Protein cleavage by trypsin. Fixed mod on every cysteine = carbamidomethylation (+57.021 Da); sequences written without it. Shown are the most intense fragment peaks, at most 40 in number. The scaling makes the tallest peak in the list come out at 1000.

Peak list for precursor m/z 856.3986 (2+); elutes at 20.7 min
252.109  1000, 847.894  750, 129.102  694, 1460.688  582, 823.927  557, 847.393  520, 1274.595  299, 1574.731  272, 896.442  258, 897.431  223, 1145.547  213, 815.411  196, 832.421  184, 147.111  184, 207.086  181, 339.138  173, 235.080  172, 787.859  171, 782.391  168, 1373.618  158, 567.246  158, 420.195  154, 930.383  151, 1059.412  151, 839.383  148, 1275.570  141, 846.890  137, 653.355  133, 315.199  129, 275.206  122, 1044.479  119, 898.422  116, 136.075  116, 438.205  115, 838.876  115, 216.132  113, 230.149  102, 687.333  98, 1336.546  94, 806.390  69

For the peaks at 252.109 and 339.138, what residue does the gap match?
The peaks are 87.029 apart, matching serine (S) with residue mass 87.032.

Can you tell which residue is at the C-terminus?
Lysine (K).

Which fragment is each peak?
| m/z | ion |
|---|---|
| 147.111 | y1 |
| 275.206 | y2 |
| 653.355 | y5 |
| 782.391 | y6 |
| 897.431 | y7 |
| 1145.547 | y9 |
| 1274.595 | y10 |
| 687.333 | y11++ |
| 1460.688 | y12 |
| 1574.731 | y13 |
| 787.859 | y13++ |
| 252.109 | b2 |
| 339.138 | b3 |
| 438.205 | b4 |
| 567.246 | b5 |
| 930.383 | b8 |
| 1336.546 | b11 |
| 129.102 | y1-H2O |
| 235.080 | b2-NH3 |
| 420.195 | b4-H2O |
| 847.393 | prec-H2O++ |
| 847.894 | prec-NH3++ |
| 230.149 | int(TK) |
| 136.075 | imm Y |

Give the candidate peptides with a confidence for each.
HNSVETFDEYNTKK [99%]